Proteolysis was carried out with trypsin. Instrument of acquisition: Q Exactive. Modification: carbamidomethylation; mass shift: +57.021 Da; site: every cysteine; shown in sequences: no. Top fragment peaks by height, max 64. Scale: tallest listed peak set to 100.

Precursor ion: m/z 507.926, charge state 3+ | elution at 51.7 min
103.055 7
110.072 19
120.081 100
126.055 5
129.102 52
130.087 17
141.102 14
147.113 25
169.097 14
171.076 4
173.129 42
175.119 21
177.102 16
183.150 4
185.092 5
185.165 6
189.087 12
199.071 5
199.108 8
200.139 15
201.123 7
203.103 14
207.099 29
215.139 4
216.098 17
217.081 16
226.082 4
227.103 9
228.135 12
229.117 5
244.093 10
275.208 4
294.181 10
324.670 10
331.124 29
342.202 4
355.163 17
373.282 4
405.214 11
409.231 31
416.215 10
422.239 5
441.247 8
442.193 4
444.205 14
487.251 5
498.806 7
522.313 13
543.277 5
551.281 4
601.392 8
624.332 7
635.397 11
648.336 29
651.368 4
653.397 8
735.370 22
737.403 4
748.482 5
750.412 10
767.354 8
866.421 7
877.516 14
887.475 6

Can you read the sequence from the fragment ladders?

The neutral mass is 1520.756 Da for the 3+ precursor at m/z 507.926.

y series, reading in from the C-terminus, initial value water plus a proton (19.018):
y1 147.113: +128.095 = K
y2 294.181: +147.068 = F
y3 422.239: +128.058 = Q
y4 551.281: +129.042 = E
y5 648.336: +97.055 = P
y6 735.370: +87.034 = S
Gap between the last y ion and the whole peptide (MH+): 786.39 = an open gap

b series from the N-terminal end, starting value H+ (1.007):
b2 217.081: +216.074 = a mass that would fit D + T, or E + S
b3 331.124: +114.043 = N
b4 444.205: +113.081 = L/I
b5 543.277: +99.072 = V

The complement of y 735.370 lies 244.12 from b 543.277: a mass that would fit F + P, or L/I + M

The steps fix <216.074>NLV<244.12>SPEQFK, where a mass stands for residues that they leave open. Leu and Ile weigh the same, so both are written L.

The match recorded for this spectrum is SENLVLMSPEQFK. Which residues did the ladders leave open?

Gap 216.074 -> SE (216.075)
Gap 244.12 -> LM (244.125)
Peptide mass: 1520.754 Da (calculated).

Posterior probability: 0.99
Annotated peaks:
147.11 → y1
294.18 → y2
422.24 → y3
551.28 → y4
648.34 → y5
324.67 → y5²⁺
735.37 → y6
217.08 → b2
331.12 → b3
444.21 → b4
543.28 → b5
129.10 → y1-H2O
130.09 → y1-NH3
405.21 → y3-NH3
199.07 → b2-H2O
189.09 → a2
355.16 → int(PEQ)
442.19 → int(SPEQ)
120.08 → imm F
Probable second peptide in the scan: SLTNNIEILLPHR/3 at m/z 507.29, with y1 175.12, b2 201.12, y3 409.23, b4 416.22, y4 522.31, y5 635.40, y6 748.48